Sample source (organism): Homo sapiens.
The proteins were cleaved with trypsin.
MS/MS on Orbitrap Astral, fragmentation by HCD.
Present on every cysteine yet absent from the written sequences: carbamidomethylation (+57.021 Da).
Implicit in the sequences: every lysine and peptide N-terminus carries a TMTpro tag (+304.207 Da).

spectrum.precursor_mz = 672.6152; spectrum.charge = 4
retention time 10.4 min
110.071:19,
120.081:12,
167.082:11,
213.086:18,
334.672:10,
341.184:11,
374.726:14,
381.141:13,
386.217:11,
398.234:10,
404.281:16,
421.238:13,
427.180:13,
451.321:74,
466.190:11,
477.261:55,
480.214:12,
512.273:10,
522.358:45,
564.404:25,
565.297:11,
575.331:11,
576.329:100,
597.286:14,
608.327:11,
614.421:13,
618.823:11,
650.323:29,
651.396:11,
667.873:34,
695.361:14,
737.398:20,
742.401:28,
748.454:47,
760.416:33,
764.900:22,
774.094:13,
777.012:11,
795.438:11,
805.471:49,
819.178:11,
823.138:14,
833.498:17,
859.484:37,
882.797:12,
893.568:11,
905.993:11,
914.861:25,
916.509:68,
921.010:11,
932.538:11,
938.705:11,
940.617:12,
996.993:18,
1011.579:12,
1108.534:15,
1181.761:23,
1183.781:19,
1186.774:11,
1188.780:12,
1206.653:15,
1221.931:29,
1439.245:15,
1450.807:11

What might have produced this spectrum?
GDVPSVGLEGPDVDLQGPEAK (high, 99%)

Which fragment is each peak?
213.086 [internal-PD]; 341.184 [internal-PSVG]; 374.726 [y4++]; 427.180 [internal-PDVD]; 451.321 [y1]; 477.261 [b2]; 522.358 [y2]; 576.329 [b3]; 651.396 [y3]; 742.401 [b5-H2O]; 748.454 [y4]; 760.416 [b5]; 805.471 [y5]; 859.484 [b6]; 905.993 [y15-H2O++]; 916.509 [b7]; 1011.579 [b8-H2O]

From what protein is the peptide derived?
Neuroblast differentiation-associated protein AHNAK (AHNAK, Q09666), residues 5210 to 5230.

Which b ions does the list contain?
b2, b3, b5, b6 and b7.

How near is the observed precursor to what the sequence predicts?
Calculated m/z 672.6150 implies an error of +0.2 ppm.